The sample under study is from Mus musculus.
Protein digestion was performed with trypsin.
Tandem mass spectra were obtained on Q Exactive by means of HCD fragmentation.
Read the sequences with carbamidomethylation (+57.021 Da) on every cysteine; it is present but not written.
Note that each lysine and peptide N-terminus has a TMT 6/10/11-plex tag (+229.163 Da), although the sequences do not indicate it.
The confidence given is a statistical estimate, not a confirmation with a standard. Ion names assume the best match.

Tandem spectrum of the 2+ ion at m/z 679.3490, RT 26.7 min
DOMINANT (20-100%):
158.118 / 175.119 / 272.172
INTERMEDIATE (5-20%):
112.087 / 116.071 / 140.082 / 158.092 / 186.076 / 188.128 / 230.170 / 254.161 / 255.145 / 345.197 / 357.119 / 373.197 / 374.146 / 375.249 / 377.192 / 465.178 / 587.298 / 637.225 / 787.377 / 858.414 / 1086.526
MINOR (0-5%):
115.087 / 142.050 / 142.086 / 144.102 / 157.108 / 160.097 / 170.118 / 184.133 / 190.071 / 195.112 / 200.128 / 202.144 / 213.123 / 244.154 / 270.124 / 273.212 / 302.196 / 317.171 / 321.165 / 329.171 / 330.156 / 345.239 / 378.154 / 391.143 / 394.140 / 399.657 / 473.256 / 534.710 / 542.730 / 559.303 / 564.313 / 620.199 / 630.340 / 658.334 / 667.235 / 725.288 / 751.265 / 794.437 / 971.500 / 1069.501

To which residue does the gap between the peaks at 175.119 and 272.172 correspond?
The residue mass of proline (P) is 97.053, which matches the gap of 97.053.

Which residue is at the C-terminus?
R (arginine).

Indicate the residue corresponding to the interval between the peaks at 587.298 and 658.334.
Peak-to-peak difference 71.036; matches alanine (A), residue mass 71.037.

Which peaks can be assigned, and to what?
y1 at 175.119, y2 at 272.172, b1 at 345.197, b2 at 473.256, b3 at 587.298, b4 at 658.334, b5 at 787.377, b6 at 858.414, b7 at 971.500, b8 at 1086.526, y1-18 at 157.108, y1-17 at 158.092, y2-18 at 254.161, y2-17 at 255.145, b8-17 at 1069.501, a3 at 559.303, a4 at 630.340, immonium R-17 at 112.087, intact tag at 230.170

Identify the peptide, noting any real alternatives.
DQNAEALDPR
Probability correct: 0.99
Lower-ranked matches: none in contention

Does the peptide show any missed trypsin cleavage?
There are none.